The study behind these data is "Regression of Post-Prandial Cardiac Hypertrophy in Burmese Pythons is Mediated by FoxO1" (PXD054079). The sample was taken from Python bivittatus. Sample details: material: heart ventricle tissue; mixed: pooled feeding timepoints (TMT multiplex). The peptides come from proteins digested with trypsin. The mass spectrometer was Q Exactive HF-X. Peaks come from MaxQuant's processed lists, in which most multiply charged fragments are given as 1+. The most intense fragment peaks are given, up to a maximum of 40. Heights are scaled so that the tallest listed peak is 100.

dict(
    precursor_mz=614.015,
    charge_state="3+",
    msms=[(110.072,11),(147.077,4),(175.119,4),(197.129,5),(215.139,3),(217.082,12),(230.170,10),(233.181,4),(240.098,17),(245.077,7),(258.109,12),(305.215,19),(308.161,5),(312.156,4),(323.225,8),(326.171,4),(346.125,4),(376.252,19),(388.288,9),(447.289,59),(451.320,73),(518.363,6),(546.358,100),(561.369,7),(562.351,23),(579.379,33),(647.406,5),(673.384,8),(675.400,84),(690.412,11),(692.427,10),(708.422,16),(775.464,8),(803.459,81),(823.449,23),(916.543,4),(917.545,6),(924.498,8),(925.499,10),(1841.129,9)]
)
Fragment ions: 197.129 [int(LT-H2O)], 215.139 [int(LT)], 217.082 [int(TD)], 240.098 [int(EQ-H2O)], 245.077 [int(DE)], 258.109 [int(EQ)], 305.215 [cleaved tag], 346.125 [int(TDE)], 376.252 [b1], 447.289 [b2], 451.320 [y1], 518.363 [a3], 546.358 [b3], 561.369 [y2-H2O], 562.351 [y2-NH3], 579.379 [y2], 647.406 [a4], 675.400 [b4], 690.412 [y3-H2O], 708.422 [y3], 775.464 [a5], 803.459 [b5], 823.449 [y4], 916.543 [b6], 924.498 [y5]
Rank 1: (tmtpro)-AAVEQLTDEQK(tmtpro)
Probability: 99%
Modifications: a TMTpro tag on the N-terminus and a TMTpro tag on K11; Theoretical neutral mass: 1839.0235 Da; Intensity explained: 86%; From protein: Calglandulin (TNNC1, A0A9F2R9L1); Position in protein: 7-17; Protein's organism: Python bivittatus; Measured neutral mass: 1839.023 Da; Stretches of unproven order: none